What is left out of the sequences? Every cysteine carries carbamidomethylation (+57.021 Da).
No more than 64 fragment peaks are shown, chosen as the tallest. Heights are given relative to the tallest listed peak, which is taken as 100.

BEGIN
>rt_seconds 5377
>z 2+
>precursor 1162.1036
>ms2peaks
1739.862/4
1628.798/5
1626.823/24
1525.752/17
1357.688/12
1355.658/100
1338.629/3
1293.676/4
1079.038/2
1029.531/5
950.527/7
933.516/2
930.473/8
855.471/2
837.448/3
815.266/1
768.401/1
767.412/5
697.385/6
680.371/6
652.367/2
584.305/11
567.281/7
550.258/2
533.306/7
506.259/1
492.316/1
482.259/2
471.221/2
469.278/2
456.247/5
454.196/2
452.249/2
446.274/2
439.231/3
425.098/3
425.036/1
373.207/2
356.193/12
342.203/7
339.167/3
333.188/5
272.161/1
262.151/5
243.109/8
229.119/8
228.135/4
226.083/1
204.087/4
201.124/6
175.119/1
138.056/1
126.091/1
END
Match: DILNQITK[Acetyl]PNDVYSFSLASR
Probability correct: 90%
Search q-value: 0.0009; Source protein: Ovalbumin (SERPINB14, P01012); Organism: Gallus gallus; Order not shown by the fragments: D1-I2, P9-D11
Peak annotations:
126.091 → immonium K(ac)-NH3
175.119 → y1+
201.124 → a2+
228.135 → int. LN
229.119 → b2+
243.109 → int. NQ
262.151 → y2+
272.161 → int. TK[Acetyl]
333.188 → y3+
342.203 → b3+
356.193 → int. LNQ
446.274 → y4+
456.247 → b4+
469.278 → int. ILNQ
533.306 → y5+
567.281 → b5-NH3+
584.305 → b5+
680.371 → y6+
697.385 → b6+
767.412 → y7+
930.473 → y8+
950.527 → b8-H2O+
1029.531 → y9+
1338.629 → y12-NH3+
1355.658 → y12+
1525.752 → y13+
1626.823 → y14+

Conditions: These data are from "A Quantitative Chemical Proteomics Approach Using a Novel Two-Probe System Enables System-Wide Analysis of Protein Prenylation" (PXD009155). Species in the dataset: Homo sapiens and Mus musculus. Protease used: trypsin. The peptides were measured on Q Exactive.